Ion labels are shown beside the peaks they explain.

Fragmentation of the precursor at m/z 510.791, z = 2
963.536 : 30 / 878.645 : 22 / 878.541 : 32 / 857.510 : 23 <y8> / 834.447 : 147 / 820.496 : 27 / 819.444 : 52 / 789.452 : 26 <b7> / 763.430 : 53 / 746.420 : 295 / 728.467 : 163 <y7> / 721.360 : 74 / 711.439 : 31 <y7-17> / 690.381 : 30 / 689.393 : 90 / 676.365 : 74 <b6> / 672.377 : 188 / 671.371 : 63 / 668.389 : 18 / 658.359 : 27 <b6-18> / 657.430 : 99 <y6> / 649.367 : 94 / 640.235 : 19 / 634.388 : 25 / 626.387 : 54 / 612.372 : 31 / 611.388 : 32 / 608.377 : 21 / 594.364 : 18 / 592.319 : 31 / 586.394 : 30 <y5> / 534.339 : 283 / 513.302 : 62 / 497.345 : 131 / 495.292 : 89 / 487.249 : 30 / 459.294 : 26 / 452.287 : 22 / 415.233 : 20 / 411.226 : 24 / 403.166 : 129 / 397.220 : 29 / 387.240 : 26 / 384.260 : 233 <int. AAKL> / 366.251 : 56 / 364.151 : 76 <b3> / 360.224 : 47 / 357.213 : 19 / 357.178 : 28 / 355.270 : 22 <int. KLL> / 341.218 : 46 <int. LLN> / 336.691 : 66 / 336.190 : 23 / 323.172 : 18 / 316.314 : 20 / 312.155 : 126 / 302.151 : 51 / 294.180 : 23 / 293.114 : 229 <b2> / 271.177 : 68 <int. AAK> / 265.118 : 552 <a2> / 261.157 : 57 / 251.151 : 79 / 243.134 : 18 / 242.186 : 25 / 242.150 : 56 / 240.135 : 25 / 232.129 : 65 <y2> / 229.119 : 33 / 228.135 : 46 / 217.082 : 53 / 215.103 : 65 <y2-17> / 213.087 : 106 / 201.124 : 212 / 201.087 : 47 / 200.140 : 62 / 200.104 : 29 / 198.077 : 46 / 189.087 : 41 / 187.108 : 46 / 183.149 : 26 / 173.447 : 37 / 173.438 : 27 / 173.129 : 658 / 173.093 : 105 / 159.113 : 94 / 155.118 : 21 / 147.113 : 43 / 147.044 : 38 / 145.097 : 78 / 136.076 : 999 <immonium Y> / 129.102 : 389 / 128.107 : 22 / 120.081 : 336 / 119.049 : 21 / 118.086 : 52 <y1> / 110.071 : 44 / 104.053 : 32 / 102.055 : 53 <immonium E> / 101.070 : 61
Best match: YEAAKLLNV
Match probability: 0.99
Modified residues: none
Elemental formula: C47H77N11O14
Calculated mass: 1019.5651 Da
Intensity explained: 34%
Protein match: Growth arrest and DNA damage-inducible protein GADD45 alpha (GADD45A, P24522)
Protein positions: 41-49
Taxon: Homo sapiens
Order not fixed by the main ion series: K5-L6

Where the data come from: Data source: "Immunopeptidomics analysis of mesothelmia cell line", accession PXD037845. Organism(s): Homo sapiens. Which protease was used? None; the peptides were measured undigested. Data were collected on Orbitrap Fusion.